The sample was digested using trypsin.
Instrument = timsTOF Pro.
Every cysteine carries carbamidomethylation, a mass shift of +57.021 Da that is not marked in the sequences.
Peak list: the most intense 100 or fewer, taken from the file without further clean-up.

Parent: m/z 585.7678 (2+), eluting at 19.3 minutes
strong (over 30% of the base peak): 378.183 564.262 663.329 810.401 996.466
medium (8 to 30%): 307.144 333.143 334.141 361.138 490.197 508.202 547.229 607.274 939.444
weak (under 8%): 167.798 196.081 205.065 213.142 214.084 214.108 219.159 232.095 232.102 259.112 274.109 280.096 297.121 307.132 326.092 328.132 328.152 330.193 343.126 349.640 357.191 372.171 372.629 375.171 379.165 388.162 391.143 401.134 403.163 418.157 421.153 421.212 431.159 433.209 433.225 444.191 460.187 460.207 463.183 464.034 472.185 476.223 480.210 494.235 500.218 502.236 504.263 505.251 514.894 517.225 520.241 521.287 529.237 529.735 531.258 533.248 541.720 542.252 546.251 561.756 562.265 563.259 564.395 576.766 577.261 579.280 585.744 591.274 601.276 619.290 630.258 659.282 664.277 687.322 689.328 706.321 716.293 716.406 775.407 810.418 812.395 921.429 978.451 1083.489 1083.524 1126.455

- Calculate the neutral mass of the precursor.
  The m/z less the proton mass (1.00728), all multiplied by 2, is 1169.521 Da.

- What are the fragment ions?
  m/z 214.084: b3-H2O
m/z 232.095: b3
m/z 307.144: y2
m/z 333.143: a4
m/z 334.141: int GEF
m/z 343.126: b4-H2O
m/z 357.191: int VWA
m/z 361.138: b4
m/z 378.183: y3
m/z 418.157: int WAC
m/z 433.209: int GEFV
m/z 433.225: int FVW
m/z 480.210: a5
m/z 490.197: b5-H2O
m/z 504.263: int FVWA
m/z 508.202: b5
m/z 517.225: int VWAC
m/z 533.248: y9-H2O²⁺
m/z 542.252: y9²⁺
m/z 546.251: y4-H2O
m/z 547.229: y4-NH3
m/z 562.265: int EFVW
m/z 564.262: y4
m/z 576.766: precursor-H2O²⁺
m/z 579.280: a6
m/z 607.274: b6
m/z 663.329: y5
m/z 810.401: y6
m/z 921.429: y7-H2O
m/z 939.444: y7
m/z 978.451: y8-H2O
m/z 996.466: y8
m/z 1083.489: y9

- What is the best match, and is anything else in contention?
  SSGEFVWACK - near certain, 99%

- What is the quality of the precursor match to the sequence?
  That is an error of +3.0 ppm, since the calculated m/z is 585.7660.